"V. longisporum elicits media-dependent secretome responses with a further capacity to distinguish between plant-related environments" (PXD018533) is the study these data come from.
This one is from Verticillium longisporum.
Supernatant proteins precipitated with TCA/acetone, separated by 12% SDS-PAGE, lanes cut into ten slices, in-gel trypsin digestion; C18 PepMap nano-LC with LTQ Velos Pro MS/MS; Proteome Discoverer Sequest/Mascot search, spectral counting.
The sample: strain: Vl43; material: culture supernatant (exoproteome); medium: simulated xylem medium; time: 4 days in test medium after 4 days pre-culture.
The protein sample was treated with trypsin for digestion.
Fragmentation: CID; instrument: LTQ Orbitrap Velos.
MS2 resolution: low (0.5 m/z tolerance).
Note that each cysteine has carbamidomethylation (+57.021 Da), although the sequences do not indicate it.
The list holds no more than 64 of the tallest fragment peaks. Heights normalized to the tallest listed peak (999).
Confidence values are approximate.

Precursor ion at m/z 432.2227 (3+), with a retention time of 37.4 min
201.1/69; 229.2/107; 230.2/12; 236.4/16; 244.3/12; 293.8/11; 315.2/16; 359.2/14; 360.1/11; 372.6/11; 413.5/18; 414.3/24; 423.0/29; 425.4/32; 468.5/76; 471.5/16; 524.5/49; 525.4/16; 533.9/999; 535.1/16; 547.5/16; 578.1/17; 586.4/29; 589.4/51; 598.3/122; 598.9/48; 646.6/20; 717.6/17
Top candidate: VEMAFMDVKPK
Probability correct: 99%
Other possibilities: none
Elemental formula: C58H95N13O16S2
Calculated monoisotopic mass: 1293.6461 Da
Mass error: +0.1 ppm
Matched intensity: 77%
Bonds covered: 4 of 10
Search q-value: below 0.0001
Observed mass: 1293.646 Da
Residues whose order the peaks leave open: A4-M6, D7-K11
Fragment annotation:
mz,ion
586.4,y5
468.5,y8(2+) +AFM
533.9,y9(2+) +M
598.3,y10(2+) +E
229.2,b2 +VE
589.4,y10-H2O(2+)
201.1,a2